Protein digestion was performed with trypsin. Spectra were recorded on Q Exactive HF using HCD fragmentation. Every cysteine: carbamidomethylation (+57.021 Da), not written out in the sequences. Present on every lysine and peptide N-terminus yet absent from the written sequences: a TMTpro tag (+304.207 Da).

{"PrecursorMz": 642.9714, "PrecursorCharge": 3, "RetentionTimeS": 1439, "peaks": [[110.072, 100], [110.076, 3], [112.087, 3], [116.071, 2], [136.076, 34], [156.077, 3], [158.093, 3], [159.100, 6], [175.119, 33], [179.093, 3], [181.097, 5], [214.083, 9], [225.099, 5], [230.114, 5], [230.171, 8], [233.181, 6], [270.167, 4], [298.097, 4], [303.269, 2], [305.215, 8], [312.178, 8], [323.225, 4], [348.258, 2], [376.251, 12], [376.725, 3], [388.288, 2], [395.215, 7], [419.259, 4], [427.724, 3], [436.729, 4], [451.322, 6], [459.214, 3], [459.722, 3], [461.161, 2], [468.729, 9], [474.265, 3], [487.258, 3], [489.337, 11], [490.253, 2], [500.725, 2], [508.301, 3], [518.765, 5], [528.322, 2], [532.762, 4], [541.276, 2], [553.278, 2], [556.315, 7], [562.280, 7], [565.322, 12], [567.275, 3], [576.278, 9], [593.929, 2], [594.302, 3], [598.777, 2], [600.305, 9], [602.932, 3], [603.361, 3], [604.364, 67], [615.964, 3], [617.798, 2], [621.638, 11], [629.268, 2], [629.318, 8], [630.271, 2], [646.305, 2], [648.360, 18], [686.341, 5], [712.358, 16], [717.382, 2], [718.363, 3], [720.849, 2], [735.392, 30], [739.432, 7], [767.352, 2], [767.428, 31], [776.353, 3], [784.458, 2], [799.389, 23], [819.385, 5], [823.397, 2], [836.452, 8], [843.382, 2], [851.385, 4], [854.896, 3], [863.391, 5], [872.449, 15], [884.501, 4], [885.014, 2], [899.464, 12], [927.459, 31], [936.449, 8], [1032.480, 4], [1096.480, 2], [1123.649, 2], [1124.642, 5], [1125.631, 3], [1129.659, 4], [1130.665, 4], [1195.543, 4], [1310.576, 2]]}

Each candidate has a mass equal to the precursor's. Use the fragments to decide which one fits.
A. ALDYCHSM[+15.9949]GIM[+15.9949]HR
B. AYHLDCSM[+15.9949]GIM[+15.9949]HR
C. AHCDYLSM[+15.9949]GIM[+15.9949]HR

ALDYCHSM[+15.9949]GIM[+15.9949]HR, option A.

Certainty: 0.99
Peaks accounted for:
imm(H) 110.07
imm(R-NH3) 112.09
imm(Y) 136.08
y1-NH3 158.09
y1 175.12
internal HS 225.10
y3(2+) 230.11
internal CH 298.10
tag ion 305.22
y2 312.18
a1 348.26
b1 376.25
y3-CH4SO 395.22
y3 459.21
internal YCH 461.16
y8-CH4SO(2+) 468.73
b2 489.34
y8(2+) 500.73
y4-CH4SO 508.30
b6(2+) 532.76
y5-CH4SO 565.32
b7-H2O(2+) 567.28
b7(2+) 576.28
b3 604.36
precursor-CH4SO(3+) 621.64
y5 629.32
y6-CH4SO 712.36
a4 739.43
b4 767.43
y6 776.35
y7-CH4SO 799.39
y7 863.39
a5 899.46
b5 927.46
y8-CH4SO 936.45
y9-CH4SO 1096.48